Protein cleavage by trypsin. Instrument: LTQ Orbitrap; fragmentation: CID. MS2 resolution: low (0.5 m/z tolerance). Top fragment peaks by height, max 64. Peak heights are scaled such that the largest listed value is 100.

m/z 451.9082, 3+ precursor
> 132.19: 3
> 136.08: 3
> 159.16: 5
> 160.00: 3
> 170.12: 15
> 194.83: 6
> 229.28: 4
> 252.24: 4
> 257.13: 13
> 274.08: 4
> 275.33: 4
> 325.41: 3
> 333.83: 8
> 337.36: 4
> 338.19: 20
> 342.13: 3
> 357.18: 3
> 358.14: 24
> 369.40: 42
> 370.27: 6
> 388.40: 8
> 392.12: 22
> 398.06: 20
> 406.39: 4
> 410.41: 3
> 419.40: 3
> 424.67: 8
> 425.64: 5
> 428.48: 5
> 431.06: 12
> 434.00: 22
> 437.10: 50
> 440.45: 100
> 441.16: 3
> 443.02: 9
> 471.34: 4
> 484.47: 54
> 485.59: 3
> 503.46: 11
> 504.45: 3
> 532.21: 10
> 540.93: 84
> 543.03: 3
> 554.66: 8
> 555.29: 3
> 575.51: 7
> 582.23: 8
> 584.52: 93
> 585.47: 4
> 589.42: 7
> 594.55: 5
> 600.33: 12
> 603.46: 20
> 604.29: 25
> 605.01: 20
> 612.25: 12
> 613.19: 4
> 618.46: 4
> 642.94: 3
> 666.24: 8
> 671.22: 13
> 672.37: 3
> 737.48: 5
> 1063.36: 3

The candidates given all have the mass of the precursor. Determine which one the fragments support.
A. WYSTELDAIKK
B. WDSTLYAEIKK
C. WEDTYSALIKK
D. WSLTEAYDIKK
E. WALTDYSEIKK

D = WSLTEAYDIKK.

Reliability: 99%
Ion assignments: 584.52 -> y10²⁺; 540.93 -> y9²⁺; 484.47 -> y8²⁺; 369.40 -> y6²⁺; 604.29 -> b10²⁺; 434.00 -> y7²⁺; 257.13 -> y2-H2O or b2-NH3; 503.46 -> y4; 424.67 -> y7-H2O²⁺; 333.83 -> y5²⁺; 666.24 -> y5; 388.40 -> y3; 737.48 -> y6; 252.24 -> y4²⁺; 274.08 -> b2; 136.08 -> imm Y; 504.45 -> y4 isotope